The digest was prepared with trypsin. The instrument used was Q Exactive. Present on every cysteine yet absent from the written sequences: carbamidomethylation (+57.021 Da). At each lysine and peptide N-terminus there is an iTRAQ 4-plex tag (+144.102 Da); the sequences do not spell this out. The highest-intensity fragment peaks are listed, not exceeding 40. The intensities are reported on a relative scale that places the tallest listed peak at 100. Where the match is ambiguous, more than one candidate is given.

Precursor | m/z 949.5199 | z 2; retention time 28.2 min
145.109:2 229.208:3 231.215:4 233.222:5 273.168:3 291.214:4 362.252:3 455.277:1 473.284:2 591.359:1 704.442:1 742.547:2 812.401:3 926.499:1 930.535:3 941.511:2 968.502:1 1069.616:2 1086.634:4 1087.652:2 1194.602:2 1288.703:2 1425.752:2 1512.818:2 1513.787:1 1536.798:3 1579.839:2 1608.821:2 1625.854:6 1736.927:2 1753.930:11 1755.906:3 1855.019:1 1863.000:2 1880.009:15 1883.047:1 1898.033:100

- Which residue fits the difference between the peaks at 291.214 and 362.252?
  Observed 71.038, residue mass 71.037, matched to alanine (A).

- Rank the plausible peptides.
  QLSHSDRPELTQAK (high, 99%)

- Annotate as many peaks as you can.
  y1: 291.214
y2: 362.252
y4: 591.359
y5: 704.442
y7: 930.535
y8: 1086.634
y10: 1288.703
y11: 1425.752
y13: 1625.854
b1: 273.168
b3: 473.284
b6: 812.401
b7: 968.502
b9: 1194.602
b12: 1536.798
y8-NH3: 1069.616
b3-H2O: 455.277
p: 1898.033
whole tag: 145.109

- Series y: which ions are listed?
  y1, y2, y4, y5, y7, y8, y10, y11 and y13.

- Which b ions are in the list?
  b1, b3, b6, b7, b9 and b12.

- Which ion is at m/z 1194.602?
  The peak at m/z 1194.602 is assigned to b9, which represents the first 9 residues (QLSHSDRPE), charge 1+.

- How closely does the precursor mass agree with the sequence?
  The m/z calculates to 949.5203, so the error is -0.5 ppm.